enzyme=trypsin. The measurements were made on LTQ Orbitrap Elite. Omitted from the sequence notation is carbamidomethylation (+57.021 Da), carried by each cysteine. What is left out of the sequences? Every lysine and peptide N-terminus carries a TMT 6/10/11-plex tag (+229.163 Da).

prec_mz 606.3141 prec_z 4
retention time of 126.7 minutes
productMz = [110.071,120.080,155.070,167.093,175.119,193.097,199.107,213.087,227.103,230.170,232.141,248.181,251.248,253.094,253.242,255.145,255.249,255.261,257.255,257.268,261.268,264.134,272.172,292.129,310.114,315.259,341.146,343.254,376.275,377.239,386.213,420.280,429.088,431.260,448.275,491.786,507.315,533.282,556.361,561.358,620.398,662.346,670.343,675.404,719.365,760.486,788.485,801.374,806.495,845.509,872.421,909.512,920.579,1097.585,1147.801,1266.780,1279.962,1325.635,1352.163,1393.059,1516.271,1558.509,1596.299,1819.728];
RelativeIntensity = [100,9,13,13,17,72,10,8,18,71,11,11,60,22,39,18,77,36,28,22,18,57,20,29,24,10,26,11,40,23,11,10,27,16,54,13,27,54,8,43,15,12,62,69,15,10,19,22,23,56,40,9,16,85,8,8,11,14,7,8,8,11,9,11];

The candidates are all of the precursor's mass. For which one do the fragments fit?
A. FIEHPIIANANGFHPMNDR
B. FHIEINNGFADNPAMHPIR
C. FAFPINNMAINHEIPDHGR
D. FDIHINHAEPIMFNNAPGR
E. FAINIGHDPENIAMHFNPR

E - FAINIGHDPENIAMHFNPR.

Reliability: 0.99
Matched peaks: {"imm H": 110.071, "imm F": 120.080, "y1": 175.119, "internal PE-CO": 199.107, "internal DP": 213.087, "internal PE": 227.103, "intact tag": 230.170, "internal HD": 253.094, "y2-NH3": 255.145, "y2": 272.172, "internal GHD": 310.114, "internal PEN": 341.146, "b1": 377.239, "y3": 386.213, "a2": 420.280, "b2": 448.275, "b7++": 491.786, "y4": 533.282, "b3": 561.358, "b10++": 662.346, "y5": 670.343, "b4": 675.404, "b11++": 719.365, "a5": 760.486, "b5": 788.485, "y6": 801.374, "b6": 845.509, "y7": 872.421, "b8": 1097.585, "y11": 1325.635}